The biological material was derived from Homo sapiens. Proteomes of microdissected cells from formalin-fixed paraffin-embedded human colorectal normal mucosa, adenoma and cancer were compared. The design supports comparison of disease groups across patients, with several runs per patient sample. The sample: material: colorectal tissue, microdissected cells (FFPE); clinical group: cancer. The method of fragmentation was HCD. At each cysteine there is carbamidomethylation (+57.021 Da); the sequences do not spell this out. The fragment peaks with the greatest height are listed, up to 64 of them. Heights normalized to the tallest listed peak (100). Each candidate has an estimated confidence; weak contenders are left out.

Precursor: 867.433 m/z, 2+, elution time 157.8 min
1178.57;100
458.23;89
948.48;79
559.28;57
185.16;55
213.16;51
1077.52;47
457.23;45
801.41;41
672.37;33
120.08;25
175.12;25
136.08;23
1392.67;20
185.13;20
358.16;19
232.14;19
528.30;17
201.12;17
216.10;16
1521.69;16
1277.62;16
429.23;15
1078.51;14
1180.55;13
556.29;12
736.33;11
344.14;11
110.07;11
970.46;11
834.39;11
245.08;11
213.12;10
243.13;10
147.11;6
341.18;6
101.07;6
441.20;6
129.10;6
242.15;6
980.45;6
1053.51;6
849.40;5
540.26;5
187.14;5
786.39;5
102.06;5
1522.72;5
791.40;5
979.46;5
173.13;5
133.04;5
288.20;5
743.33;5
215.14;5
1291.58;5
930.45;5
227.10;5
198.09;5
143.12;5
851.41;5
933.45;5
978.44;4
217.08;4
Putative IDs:
1. VLEDVTEFEITPEGR [confident, 99%]
Chemical formula: C76H120N18O28
Calculated monoisotopic mass: 1732.8519 Da
Intensity explained: 76%
Protein: U6 snRNA-associated Sm-like protein LSm5 (LSM5, Q9Y4Y9)
Position in protein: 50-64
Neutral mass: 1732.851 Da
Peak labels: 102.06: imm(E), 120.08: imm(F), 173.13: VT-CO internal, 175.12: y1, 185.16: a2, 187.14: IT-CO internal, 201.12: VT internal, 213.16: b2, 215.14: IT internal, 217.08: ED-CO internal, 227.10: PE internal, 232.14: y2, 243.13: LE internal, 245.08: ED internal, 344.14: EDV internal, 358.16: LED internal, 429.23: a4, 441.20: y4-NH3, 457.23: b4, 458.23: y4, 528.30: a5, 556.29: b5, 559.28: y5, 672.37: y6, 786.39: b7, 801.41: y7, 933.45: b8, 948.48: y8, 1077.52: y9, 1178.57: y10, 1392.67: y12, 1521.69: y13